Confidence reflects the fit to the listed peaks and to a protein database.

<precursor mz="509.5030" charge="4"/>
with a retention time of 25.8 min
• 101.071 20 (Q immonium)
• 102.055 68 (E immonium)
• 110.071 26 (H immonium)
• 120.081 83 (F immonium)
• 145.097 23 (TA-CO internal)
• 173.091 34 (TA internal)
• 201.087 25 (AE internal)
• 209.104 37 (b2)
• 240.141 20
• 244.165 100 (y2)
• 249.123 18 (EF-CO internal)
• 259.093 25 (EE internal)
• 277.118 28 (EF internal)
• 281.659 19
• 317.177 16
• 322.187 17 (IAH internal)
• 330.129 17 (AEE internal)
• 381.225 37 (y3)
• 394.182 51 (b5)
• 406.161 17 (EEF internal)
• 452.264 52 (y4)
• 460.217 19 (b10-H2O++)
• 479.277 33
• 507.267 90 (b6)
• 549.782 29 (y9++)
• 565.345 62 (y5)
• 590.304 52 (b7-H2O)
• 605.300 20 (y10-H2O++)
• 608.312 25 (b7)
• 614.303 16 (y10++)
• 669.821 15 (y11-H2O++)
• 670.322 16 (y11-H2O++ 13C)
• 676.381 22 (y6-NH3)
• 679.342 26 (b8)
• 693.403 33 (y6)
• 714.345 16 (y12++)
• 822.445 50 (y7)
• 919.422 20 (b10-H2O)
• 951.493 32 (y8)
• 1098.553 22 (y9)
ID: AHGAGLTAEEFEEQIAHPK (0.99)
Modified residues: none
Elemental formula: C89H135N25O30
Precursor error: +1.1 ppm
Matched intensity: 93%
Cleavages seen: 14 of 18
Protein: Dihydrodipicolinate reductase (CPZ25_000470, A0A4P9C3A1)
Residues whose order the peaks leave open: A1-H2, G3-G5, P18-K19

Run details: The sample analysed here came from Eubacterium maltosivorans. Cell pellets were sonicated, reduced (DTT), denatured (urea), alkylated (acrylamide), cleaned up by PAC on speedbeads, trypsin-digested overnight; peptides analysed by nanoLC-MS/MS on an Orbitrap Exploris 480. The sample: material: cells; medium: basal medium with 2.5 g/L peptone and 2.5 g/L yeast extract; treatment: carnitine; dose: 20 mM; time: late exponential phase. Enzyme used for proteolysis: trypsin. Precursors were fragmented using HCD; instrument: Orbitrap Exploris 480.